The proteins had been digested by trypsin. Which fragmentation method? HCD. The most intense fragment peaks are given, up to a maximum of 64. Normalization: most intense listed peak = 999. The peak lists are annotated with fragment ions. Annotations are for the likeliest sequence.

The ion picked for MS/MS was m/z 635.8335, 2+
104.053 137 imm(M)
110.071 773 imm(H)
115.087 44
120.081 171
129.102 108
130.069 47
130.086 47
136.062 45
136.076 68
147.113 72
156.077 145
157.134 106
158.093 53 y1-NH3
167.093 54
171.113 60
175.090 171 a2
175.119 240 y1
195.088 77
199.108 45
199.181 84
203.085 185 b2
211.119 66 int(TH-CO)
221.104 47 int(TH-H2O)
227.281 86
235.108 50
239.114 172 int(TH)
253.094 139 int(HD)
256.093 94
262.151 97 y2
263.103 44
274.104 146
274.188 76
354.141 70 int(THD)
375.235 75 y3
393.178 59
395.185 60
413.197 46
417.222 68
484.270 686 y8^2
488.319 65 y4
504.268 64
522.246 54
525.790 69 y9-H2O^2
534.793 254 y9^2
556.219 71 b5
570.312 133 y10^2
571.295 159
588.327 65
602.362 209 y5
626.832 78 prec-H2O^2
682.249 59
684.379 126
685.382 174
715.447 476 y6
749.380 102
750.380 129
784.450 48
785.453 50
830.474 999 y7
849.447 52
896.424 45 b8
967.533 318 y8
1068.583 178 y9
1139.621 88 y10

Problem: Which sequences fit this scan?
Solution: MATHDINLISR
Match probability: 0.99

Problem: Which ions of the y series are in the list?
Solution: y1, y2, y3, y4, y5, y6, y7, y8, y9 and y10.

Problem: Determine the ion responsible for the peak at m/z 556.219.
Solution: For m/z 556.219, the assignment is b5: the first 5 residues (MATHD), charge 1+.

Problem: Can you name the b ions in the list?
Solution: b2, b5 and b8.

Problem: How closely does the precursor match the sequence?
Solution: The theoretical m/z is 635.8323, which gives an error of +2.0 ppm.